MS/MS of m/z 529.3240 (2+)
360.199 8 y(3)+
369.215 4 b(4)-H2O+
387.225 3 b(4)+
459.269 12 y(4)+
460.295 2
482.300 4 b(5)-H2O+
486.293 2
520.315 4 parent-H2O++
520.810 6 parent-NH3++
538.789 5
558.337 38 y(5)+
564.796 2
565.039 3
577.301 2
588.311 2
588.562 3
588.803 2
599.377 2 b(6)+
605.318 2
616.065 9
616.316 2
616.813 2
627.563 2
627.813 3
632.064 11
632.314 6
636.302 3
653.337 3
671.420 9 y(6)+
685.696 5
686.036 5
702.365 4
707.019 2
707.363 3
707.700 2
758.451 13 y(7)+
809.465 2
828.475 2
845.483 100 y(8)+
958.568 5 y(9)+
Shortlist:
1. VISSIVVGQR - 0.99
Mods: none
Chemical formula: C46H84N14O14
Theoretical neutral mass: 1056.6291 Da
Bond coverage: 7 of 9
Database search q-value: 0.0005
Protein's organism: Bos taurus
Precursor neutral mass: 1056.633 Da

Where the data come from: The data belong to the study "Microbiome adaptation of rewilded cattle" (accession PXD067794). The analysed material came from Bos taurus. Sample conditions: material: feces; setting: rewilded free-ranging herd, forest and coastal foraging; extract: microbial cell protein, in-gel tryptic digest. Proteolytic enzyme: trypsin. Tandem mass spectra were obtained on timsTOF Pro.